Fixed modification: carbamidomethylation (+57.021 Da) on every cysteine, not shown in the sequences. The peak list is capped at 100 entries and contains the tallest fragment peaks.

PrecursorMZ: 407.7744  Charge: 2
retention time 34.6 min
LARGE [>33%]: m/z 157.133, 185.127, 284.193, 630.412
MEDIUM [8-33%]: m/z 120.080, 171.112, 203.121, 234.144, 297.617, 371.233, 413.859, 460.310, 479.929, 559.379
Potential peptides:
1) ALAVIISK: 0.99
Formula: C38H71N9O10 | Calculated monoisotopic mass: 813.5324 Da | Matched intensity: 76% | Backbone bonds with an ion: 4 of 7 | Protein's organism: Caenorhabditis elegans | Observed mass: 813.534 Da | Order taken from the database: A1-L2, S7-K8
Fragment ions: 234.14: y2, 460.31: y4, 559.38: y5, 630.41: y6, 185.13: b2, 157.13: a2, 171.11: int. AV, 284.19: int. LAV

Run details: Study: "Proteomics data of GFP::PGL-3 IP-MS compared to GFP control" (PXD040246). The sample was taken from Caenorhabditis elegans. Conditions of this sample: material: embryos; treatment: heat stress (26 °C); extract: GFP-Trap immunoprecipitation. The enzyme used for digestion was trypsin. How were the spectra acquired? On Orbitrap Exploris 480, using HCD.